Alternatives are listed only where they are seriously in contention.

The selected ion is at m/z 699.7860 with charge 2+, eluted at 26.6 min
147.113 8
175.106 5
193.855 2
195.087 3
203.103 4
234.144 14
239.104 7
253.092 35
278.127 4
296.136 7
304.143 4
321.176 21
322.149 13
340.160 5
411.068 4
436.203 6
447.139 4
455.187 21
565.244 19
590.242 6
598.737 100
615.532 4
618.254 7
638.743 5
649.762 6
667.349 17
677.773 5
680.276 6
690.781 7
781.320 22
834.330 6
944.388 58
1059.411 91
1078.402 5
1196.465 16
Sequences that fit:
* TTHDYTDEDSSK (0.99)
PTMs: none
Mass error: -0.6 ppm
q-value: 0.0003
Measured neutral mass: 1397.557 Da
Fragment matches: 147.113 (y1), 175.106 (a2), 203.103 (b2), 234.144 (y2), 253.092 (int. HD), 321.176 (y3), 322.149 (b3-H2O), 340.160 (b3), 436.203 (y4), 455.187 (b4), 565.244 (y5), 598.737 (y10^2), 618.254 (b5), 680.276 (y6), 690.781 (prec-H2O^2), 781.320 (y7), 834.330 (b7), 944.388 (y8), 1059.411 (y9), 1078.402 (b9), 1196.465 (y10)

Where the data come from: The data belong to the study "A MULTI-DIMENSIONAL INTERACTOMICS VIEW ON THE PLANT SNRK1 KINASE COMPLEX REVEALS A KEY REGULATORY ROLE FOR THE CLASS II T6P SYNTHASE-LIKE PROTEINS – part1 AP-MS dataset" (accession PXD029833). The sample derives from Arabidopsis thaliana. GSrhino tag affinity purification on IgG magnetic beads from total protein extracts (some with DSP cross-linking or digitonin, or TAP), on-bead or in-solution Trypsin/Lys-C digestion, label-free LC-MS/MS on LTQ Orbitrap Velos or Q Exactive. The peptides result from digestion with trypsin.